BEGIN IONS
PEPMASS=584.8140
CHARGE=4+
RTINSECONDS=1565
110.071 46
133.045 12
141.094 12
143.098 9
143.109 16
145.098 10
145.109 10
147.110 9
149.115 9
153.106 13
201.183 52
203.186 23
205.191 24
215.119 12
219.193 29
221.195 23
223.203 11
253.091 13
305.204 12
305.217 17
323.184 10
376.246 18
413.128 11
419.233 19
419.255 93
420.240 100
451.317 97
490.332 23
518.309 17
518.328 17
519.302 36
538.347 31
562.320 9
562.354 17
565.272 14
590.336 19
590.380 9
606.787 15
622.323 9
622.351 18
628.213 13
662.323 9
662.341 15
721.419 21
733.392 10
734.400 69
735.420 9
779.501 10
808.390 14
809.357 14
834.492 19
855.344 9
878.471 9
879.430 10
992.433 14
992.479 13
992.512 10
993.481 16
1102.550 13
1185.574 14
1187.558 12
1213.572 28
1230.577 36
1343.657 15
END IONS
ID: [iTRAQ8plex]-DVAC[Carbamidomethyl]GANHTLVLDSQK[iTRAQ8plex]
Match confidence: 99%
Modified residues: an iTRAQ 8-plex tag on the N-terminus, carbamidomethylation on C4 and an iTRAQ 8-plex tag on K16
Elemental formula: C85[13C]14H166N28[15N]2O32S
Calculated monoisotopic mass: 2335.2416 Da
Mass error: -6.3 ppm
Intensity explained: 33%
Backbone bonds with an ion: 9 of 15
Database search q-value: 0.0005
From protein: Regulator of chromosome condensation 2 (RCC2, A0ABI8AE57)
Species: Felis catus
Peak labels: 110.071 [immonium H] | 420.240 [b1] | 451.317 [y1] | 519.302 [b2] | 562.354 [a3] | 565.272 [b8(2+)] | 590.336 [b3] | 606.787 [b9-H2O(2+)] | 879.430 [b14(2+)] | 992.479 [b7] | 1213.572 [b9-NH3] | 1230.577 [b9] | 1343.657 [b10]

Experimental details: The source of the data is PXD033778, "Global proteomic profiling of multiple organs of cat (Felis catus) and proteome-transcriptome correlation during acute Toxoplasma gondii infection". The sample comes from Felis catus. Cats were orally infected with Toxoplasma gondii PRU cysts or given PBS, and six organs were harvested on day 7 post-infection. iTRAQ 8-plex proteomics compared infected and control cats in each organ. The sample: time: 7 days post-infection. Protein digestion was performed with trypsin. Mass spectrometer used: TripleTOF 5600.